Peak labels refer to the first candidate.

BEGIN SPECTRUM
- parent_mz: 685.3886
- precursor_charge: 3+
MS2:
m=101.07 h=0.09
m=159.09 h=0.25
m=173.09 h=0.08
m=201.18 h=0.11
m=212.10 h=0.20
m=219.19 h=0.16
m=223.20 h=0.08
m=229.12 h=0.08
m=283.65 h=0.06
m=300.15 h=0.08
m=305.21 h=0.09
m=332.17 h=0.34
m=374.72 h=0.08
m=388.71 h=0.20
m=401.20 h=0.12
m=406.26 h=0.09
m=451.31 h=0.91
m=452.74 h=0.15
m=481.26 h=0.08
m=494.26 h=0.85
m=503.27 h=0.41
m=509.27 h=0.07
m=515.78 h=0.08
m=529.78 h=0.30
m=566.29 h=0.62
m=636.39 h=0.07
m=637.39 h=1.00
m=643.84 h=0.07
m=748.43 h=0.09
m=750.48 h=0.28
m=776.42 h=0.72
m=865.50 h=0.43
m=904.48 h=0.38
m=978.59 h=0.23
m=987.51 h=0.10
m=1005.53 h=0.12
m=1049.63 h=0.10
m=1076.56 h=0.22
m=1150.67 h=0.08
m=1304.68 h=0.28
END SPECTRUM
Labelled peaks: 451.31 is y1+; 637.39 is y2+; 750.48 is y3+; 865.50 is y4+; 978.59 is y5+; 1049.63 is y6+; 1150.67 is y7+; 406.26 is b1+; 509.27 is b2+; 566.29 is b3+; 776.42 is b5+; 904.48 is b6+; 1005.53 is b7+; 1076.56 is b8+; 1304.68 is b10+; 987.51 is b7-H2O+; 748.43 is a5+; 173.09 is internal-TA; 229.12 is internal-LD; 300.15 is internal-ALD; 401.20 is internal-TALD; 101.07 is imm Q; 159.09 is imm W; 305.21 is tag ion
Leading candidate: [iTRAQ8plex]-TCGPLQTALDLWK[iTRAQ8plex] - 99%
Monoisotopic mass: 2053.1492 Da
Matched intensity: 67%
From protein: Ribulose bisphosphate carboxylase large chain (rbcL, Q9TK52)
Protein's organism: Phaeodactylum tricornutum
Order not fixed by the main ion series: P4-L5

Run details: Sample source (organism): Phaeodactylum tricornutum. Experimental condition: material: cells. Enzyme: trypsin. Analysis was carried out on LTQ Orbitrap Velos.